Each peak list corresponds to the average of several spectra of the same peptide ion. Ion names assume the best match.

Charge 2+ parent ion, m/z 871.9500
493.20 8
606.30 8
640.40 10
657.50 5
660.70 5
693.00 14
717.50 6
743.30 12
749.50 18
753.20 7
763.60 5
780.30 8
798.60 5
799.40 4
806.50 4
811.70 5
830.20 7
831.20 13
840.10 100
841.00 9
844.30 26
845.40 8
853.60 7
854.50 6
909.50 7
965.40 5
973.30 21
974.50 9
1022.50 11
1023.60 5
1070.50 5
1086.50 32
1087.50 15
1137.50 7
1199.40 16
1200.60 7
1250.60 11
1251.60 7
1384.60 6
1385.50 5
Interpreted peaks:
493.20	y5
606.30	y6 +L
743.30	y7 +H
844.30	y8 +T
973.30	y9 +E
1086.50	y10 +L
1199.40	y11 +I
1384.60	y13 +GQ
693.00	y13 2+
749.50	y14 2+ +I
806.50	y15 2+ +N
1137.50	b10
1250.60	b11 +L
753.20	b7-NH3
845.40	y8 13C
1087.50	y10 13C
1200.60	y11 13C
1251.60	b11 13C
1385.50	y13 13C
Leading candidate: MNIGQILETHLGM(ox)AAK
Probability: 0.99
Competing matches: -
Mods: oxidation on M13
Elemental formula: C74H127N21O23S2
Theoretical neutral mass: 1741.8855 Da
Backbone bonds with an ion: 10 of 15
From protein: DNA-directed RNA polymerase subunit beta (rpoB, P0A8V2)
Taxon: Escherichia coli
Residues whose order the peaks leave open: G4-Q5, G12-K16

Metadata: The origin of the sample is Escherichia coli. The fragments were produced by CID. Fragment tolerance: 0.5 m/z.